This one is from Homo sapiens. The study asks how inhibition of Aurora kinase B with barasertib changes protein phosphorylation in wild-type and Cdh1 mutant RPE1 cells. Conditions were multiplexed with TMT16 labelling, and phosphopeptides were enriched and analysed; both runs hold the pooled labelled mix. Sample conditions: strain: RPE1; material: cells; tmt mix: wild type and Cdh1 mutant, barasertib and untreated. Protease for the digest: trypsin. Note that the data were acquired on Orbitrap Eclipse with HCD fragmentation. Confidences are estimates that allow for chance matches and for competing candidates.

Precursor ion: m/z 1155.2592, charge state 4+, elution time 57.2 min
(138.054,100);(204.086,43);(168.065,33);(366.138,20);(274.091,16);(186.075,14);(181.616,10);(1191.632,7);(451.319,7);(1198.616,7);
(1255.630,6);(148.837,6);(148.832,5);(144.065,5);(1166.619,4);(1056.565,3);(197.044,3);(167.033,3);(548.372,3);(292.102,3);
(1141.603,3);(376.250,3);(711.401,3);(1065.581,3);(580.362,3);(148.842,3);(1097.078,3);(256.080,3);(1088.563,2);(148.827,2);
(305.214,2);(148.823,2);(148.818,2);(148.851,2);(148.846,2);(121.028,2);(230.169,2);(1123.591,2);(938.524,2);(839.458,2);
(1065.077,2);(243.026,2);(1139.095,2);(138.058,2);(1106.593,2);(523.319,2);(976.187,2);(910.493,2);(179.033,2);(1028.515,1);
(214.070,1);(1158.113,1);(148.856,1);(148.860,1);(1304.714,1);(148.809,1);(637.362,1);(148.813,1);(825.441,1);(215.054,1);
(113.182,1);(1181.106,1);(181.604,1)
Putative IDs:
1) [TMTpro]-AFNSTLPTM[Oxidation]AQMEK[TMTpro], glycosylated (about 2425 Da of glycan, composition uncertain) 0.90
Observed mass: 4617.008 Da
Interpreted peaks: oxonium HexNAc fragment = 138.054, oxonium HexNAc fragment = 144.065, oxonium HexNAc-2H2O = 168.065, oxonium HexNAc-H2O = 186.075, oxonium HexNAc = 204.086, oxonium NeuAc-H2O = 274.091, oxonium NeuAc = 292.102, whole tag = 305.214, oxonium HexHexNAc = 366.138, b1 = 376.250, y1 = 451.319, b2 = 523.319, y2 = 580.362, b3 = 637.362, y3 = 711.401, b5 = 825.441, y4 = 839.458, y5 = 910.493, b6 = 938.524, Y0²⁺ = 1097.078, y8-CH4SO = 1191.632, Y1²⁺ = 1198.616, y8 = 1255.630, y9-CH4SO = 1304.714